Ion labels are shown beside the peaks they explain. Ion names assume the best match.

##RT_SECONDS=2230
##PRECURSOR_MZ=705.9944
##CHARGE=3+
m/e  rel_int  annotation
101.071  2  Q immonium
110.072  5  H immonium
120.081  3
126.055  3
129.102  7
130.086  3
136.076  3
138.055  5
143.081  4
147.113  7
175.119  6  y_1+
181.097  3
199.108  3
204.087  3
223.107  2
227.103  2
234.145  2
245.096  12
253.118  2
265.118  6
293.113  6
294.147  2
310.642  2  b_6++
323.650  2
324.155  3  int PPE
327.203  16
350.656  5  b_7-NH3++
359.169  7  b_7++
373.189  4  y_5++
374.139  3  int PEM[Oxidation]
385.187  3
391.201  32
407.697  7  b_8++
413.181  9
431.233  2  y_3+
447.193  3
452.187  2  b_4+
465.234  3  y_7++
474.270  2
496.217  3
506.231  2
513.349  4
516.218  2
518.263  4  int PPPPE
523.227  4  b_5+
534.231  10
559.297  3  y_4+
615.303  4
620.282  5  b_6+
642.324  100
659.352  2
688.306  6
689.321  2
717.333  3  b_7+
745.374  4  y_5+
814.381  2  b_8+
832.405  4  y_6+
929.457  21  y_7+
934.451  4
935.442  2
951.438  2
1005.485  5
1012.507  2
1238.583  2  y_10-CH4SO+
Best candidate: ANEHAPPPPEM[Oxidation]PSWQQQR
Est. probability: 0.99
Mods: oxidation on M11 | Calculated monoisotopic mass: 2114.9592 Da | Share of listed intensity explained: 26% | Cleavages seen: 11 of 17 | Observed mass: 2114.961 Da | Stretches of unproven order: A1-H4, P9-M11

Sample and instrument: Sample: Drosophila melanogaster. Proteins were subjected to digestion with trypsin. The spectra come from Q Exactive, and fragmentation was by HCD.